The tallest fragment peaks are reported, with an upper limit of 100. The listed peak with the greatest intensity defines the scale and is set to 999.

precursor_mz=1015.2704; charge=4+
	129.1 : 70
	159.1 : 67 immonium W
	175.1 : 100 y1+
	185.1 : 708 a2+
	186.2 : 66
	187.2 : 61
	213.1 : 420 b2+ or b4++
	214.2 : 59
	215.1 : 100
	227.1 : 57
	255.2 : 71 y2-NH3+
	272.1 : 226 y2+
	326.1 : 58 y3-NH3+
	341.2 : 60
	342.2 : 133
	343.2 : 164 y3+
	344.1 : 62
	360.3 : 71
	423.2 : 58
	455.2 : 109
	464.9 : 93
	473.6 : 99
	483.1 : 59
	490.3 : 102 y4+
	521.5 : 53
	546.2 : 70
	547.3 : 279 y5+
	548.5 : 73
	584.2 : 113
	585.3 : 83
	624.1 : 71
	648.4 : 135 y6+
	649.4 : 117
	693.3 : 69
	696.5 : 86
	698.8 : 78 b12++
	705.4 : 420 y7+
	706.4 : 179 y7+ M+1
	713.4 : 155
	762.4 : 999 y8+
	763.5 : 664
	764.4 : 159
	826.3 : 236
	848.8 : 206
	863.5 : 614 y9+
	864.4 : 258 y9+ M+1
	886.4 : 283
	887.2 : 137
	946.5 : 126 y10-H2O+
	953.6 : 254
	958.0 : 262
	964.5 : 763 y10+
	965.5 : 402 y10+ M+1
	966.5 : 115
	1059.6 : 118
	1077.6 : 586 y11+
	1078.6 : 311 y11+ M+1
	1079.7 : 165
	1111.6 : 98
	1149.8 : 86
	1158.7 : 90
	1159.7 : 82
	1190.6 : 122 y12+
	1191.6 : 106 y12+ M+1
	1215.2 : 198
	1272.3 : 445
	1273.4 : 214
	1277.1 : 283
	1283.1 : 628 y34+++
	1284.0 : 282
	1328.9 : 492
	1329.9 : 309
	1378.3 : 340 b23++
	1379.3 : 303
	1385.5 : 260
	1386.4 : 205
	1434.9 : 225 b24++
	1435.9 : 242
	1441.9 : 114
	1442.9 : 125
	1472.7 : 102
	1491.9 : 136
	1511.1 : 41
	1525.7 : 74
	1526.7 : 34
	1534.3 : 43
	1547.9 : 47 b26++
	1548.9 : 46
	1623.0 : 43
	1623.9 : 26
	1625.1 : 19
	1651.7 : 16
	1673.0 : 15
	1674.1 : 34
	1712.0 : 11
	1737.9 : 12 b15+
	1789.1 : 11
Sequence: IVPDEIEEIKETLIDWCDEKELNLILTTGGTGFAPR, 0.99
Modifications: none
Chemical formula: C181H289N43O60S
Theoretical neutral mass: 4057.0606 Da
Precursor error: -2.0 ppm
Explained intensity: 48%
Backbone bonds with an ion: 16 of 35
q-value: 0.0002
Species: Mus musculus
Neutral mass: 4057.052 Da
Stretches of unproven order: I1-V2, P3-T12, L13-D15, W16-N23

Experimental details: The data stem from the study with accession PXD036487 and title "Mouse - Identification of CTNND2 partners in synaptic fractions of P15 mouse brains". The sample was sourced from Mus musculus. Proteolytic enzyme: trypsin. The mass spectrometer used was Orbitrap Fusion, with HCD as the fragmentation method. Low-resolution MS/MS; allow 0.5 m/z on fragment masses.